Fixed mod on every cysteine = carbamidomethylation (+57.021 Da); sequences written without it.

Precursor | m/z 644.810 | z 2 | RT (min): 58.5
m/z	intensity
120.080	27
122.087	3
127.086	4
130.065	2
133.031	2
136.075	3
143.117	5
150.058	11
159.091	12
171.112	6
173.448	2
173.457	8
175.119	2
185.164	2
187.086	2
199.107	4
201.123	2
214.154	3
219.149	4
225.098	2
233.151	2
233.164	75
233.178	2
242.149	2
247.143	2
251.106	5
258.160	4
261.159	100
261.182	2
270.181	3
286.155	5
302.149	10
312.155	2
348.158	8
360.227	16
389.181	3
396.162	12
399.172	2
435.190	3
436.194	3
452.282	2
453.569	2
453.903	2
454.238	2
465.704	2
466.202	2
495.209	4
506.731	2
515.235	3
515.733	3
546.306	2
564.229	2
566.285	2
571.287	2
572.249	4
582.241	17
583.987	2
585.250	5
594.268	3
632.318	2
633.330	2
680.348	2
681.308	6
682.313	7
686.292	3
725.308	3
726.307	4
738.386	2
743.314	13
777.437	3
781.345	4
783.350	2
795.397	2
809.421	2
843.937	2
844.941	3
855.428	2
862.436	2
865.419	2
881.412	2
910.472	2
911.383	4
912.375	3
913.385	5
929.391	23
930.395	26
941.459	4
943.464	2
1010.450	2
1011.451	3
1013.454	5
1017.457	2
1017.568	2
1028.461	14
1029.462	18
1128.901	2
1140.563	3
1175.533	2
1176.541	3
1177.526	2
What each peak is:
  150.058 y1 +M
  251.106 y2 +T
  348.158 y3 +P
  435.190 y4 +S
  572.249 y5 +H
  686.292 y6 +N
  743.314 y7 +G
  929.391 y8 +W
  1028.461 y9 +V
  1175.533 y10 +F
  261.159 b2 +LF
  360.227 b3 +V
  546.306 b4 +W
  941.459 b8
  725.308 y7-H2O
  911.383 y8-H2O
  1010.450 y9-H2O
  233.164 a2
  171.112 internal PT-CO
  199.107 internal PT
  219.149 internal FV-CO
  225.098 internal HS
  247.143 internal FV
  258.160 internal VW-CO
  286.155 internal VW
  396.162 internal GNHS
  436.194 internal NHSP
  495.209 internal WGNH
  120.080 F immonium
  159.091 W immonium
  930.395 y8 iso1
  1176.541 y10 iso1
Best candidate: LFVWGNHSPTM
P(correct): 99%
Alternative assignments: none in contention
Molecular formula: C60H85N15O15S
Monoisotopic mass: 1287.6070 Da
Backbone bonds with an ion: 10 of 10
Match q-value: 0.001
Cleavage: one end was not made by the enzyme

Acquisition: The sample was digested using trypsin. Instrument = Orbitrap Fusion; fragmentation = HCD.